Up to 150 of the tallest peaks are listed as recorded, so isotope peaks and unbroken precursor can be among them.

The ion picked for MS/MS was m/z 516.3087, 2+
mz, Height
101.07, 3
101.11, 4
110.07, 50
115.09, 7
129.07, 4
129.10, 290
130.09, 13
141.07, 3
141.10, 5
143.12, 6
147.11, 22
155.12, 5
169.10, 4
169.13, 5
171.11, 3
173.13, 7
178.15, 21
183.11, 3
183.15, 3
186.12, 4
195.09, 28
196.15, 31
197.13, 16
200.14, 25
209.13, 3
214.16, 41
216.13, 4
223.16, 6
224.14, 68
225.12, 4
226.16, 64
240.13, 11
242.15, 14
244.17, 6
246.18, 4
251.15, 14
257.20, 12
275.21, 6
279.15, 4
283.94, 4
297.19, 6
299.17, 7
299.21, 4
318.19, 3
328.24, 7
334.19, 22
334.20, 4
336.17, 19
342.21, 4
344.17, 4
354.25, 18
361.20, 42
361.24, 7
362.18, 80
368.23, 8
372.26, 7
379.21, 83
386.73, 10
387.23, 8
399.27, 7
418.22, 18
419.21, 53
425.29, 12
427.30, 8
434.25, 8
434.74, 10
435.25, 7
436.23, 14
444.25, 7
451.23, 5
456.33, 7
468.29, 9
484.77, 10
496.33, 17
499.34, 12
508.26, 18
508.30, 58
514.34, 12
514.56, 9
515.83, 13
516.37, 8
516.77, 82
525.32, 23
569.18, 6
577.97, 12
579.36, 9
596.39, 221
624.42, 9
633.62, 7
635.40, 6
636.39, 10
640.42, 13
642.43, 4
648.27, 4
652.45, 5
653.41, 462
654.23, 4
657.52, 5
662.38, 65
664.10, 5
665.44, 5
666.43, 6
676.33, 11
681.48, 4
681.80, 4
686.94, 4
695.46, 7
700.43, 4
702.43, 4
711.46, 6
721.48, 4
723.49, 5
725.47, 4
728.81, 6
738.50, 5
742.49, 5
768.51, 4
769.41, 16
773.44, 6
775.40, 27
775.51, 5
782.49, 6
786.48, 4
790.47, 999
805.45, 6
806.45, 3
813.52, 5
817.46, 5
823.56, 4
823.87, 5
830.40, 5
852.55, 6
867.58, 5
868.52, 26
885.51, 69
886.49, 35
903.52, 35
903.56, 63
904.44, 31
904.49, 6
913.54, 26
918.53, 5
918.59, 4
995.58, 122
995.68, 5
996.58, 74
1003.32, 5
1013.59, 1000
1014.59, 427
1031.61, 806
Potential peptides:
1. QLHGPPRVK - secure, 99%
Molecular formula: C46H78N16O11 | Error: -0.7 ppm | Explained intensity: 56% | Bonds covered: 7 of 8 | Taxon: Homo sapiens
Peak annotations: a1 = 101.07 | K immonium = 101.11 | H immonium = 110.07 | y1-H2O = 129.10 | y1-NH3 = 130.09 | y1 = 147.11 | int. HG = 195.09 | a2 = 214.16 | int. LH-CO = 223.16 | b2-H2O = 224.14 | b2-NH3 = 225.12 | b2 = 242.15 | y2 = 246.18 | int. LH = 251.15 | b3-H2O = 361.20 | b3-NH3 = 362.18 | b3 = 379.21 | y7-NH3++ = 387.23 | b4-H2O = 418.22 | b4-NH3 = 419.21 | b8-H2O++ = 434.25 | b8-NH3++ = 434.74 | b8-NH3++ 13C = 435.25 | b4 = 436.23 | y4 = 499.34 | y5-NH3 = 579.36 | y5 = 596.39 | y6-NH3 = 636.39 | y6 = 653.41 | b7-NH3 = 769.41 | y7-NH3 = 773.44 | y7 = 790.47 | b8 = 885.51 | y8 = 903.56 | precursor = 1031.61

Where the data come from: Organism of origin: Homo sapiens. Recorded for this sample: strain: ECN90 beta-cell line; material: pancreatic beta cells; treatment: interferon-alpha; fraction: even HPLC fractions pool. No enzymatic digestion preceded the measurement of these peptides. Instrument used: Q Exactive HF.